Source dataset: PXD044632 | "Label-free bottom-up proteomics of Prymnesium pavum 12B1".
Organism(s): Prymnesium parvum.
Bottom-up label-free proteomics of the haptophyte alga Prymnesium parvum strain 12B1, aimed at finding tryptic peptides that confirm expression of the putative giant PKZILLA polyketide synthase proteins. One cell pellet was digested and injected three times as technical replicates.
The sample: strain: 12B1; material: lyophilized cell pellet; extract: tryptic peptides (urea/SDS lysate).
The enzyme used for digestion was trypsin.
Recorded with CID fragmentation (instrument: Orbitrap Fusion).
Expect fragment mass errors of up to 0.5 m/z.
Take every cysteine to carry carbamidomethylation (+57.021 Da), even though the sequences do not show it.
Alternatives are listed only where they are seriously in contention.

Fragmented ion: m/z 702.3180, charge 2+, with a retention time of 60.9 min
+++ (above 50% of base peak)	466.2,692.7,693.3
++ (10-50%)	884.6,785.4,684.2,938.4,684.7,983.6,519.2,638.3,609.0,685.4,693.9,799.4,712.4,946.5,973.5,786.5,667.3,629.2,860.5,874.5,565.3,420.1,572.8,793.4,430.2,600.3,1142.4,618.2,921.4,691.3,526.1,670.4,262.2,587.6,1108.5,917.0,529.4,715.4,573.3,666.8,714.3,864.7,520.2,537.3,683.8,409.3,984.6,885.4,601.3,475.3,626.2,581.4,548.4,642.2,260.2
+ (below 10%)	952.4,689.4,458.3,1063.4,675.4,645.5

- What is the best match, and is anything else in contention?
  AGGGSQM[Oxidation]SFVGFSR
Certainty: 99%

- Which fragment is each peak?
  262.2 y(2)
409.3 y(3)
466.2 y(4)
565.3 y(5)
712.4 y(6)
799.4 y(7)
946.5 y(8)
581.4 y(10)++
666.8 y(13)++
458.3 b(6)
938.4 b(10)
921.4 b(10)-NH3
430.2 a(6)
693.3 p-H2O++

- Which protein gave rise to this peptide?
  Mitochondrial 2-oxoglutarate/malate carrier protein (AB1Y20_005852, A0AB34J449), residues 46 to 59.